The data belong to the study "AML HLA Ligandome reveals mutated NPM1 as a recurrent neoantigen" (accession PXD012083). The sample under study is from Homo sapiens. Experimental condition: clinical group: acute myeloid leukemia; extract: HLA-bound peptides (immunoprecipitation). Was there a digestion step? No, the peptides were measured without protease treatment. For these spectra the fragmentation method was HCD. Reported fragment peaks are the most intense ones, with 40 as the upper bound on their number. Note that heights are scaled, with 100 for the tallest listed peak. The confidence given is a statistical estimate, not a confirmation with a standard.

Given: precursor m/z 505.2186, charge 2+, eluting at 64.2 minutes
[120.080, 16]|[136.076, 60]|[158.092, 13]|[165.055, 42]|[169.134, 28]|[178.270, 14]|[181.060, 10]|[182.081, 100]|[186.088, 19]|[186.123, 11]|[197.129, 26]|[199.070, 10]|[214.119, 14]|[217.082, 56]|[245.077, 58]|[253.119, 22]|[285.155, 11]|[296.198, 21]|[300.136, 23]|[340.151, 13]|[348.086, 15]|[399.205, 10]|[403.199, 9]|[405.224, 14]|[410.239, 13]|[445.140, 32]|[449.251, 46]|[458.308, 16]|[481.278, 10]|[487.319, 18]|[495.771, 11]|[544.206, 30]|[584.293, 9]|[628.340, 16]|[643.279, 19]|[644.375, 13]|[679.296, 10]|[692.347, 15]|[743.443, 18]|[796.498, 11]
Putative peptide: DECPVVNAY
Chance of being right: 99%
Molecular formula: C43H64N10O16S
Error: +0.4 ppm
Explained intensity: 66%
Cleavages seen: 7 of 8
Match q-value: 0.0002
Species: Homo sapiens
Measured neutral mass: 1008.423 Da
Fragment annotation: imm(Y) 136.076; int. NA-28 158.092; int. PV-28 169.134; y1 182.081; int. NA 186.088; int. VN-28 186.123; int. PV 197.129; int. VN 214.119; a2 217.082; b2 245.077; y2 253.119; int. VNA 285.155; int. PVV 296.198; int. CPV 300.136; b3 348.086; int. CPVV 399.205; int. PVVN 410.239; b4 445.140; int. PVVNA 481.278; b5 544.206; b6 643.279